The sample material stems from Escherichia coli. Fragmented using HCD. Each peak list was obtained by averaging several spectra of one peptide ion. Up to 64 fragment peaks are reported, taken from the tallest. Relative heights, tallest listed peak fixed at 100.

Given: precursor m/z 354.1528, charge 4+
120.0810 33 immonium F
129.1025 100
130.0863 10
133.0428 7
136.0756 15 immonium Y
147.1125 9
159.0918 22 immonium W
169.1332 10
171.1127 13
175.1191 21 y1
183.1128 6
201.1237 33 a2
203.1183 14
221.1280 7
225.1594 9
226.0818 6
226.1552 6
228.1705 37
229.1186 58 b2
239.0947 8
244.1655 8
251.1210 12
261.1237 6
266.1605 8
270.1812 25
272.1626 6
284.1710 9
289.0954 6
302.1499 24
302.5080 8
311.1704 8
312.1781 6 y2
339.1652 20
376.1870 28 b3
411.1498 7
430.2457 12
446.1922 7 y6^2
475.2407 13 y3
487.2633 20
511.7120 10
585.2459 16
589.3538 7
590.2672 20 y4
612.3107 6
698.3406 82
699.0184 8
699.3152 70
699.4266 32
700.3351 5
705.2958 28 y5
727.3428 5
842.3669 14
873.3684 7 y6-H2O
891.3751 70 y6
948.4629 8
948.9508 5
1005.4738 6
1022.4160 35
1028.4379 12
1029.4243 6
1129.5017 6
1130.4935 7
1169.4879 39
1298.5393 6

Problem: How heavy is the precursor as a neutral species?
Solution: Using (m/z − 1.00728) × 4, the mass is 1412.582 Da.

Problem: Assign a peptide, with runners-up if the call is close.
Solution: VEFM[+15.9949]WDDYHR (prob. 99%)

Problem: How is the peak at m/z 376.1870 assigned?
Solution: m/z 376.1870 is assigned as b3, that is, the first 3 residues (VEF), charge 1+.